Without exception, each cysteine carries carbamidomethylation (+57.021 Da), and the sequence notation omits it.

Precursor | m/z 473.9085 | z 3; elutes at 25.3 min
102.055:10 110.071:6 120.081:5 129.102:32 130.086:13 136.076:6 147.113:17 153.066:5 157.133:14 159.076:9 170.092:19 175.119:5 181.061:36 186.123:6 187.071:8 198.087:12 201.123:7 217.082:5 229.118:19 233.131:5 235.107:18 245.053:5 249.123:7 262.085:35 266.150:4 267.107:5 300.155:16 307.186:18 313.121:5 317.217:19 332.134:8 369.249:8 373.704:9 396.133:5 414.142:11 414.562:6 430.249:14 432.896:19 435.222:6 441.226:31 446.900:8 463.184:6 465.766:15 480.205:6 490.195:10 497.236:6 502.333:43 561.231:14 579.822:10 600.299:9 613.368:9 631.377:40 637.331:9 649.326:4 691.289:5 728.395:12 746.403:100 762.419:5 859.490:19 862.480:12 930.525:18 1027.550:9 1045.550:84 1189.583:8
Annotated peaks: imm(E) = 102.055, y1-H2O = 129.102, y1-NH3 = 130.086, y1 = 147.113, int. DA-CO = 159.076, int. GK = 186.123, int. DA = 187.071, b2-CH4SO = 198.087, int. ID-CO = 201.123, int. ID = 229.118, b2 = 262.085, int. IDA = 300.155, y6-H2O²⁺ = 307.186, y3 = 317.217, y7²⁺ = 373.704, y8²⁺ = 430.249, y9²⁺ = 465.766, b4 = 490.195, b5-CH4SO = 497.236, y5 = 502.333, b5 = 561.231, y11²⁺ = 579.822, y6-H2O = 613.368, y6 = 631.377, y7-H2O = 728.395, y7 = 746.403, y8 = 859.490, y9 = 930.525, y10-H2O = 1027.550, y10 = 1045.550
Likeliest peptide: NM[Oxidation]IDAIDEGKGLK
Assignment confidence: 0.99
Not ruled out: -
Elemental formula: C59H102N16O22S | Monoisotopic mass: 1418.7075 Da | Mass error: -2.7 ppm | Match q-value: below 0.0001 | Organism: Sordaria macrospora | Precursor neutral mass: 1418.704 Da | Residues whose order the peaks leave open: N1-M2, G9-K10, G11-L12

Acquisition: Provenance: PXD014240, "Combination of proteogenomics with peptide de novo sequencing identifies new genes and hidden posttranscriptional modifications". The sample comes from Sordaria macrospora. Protease used: trypsin.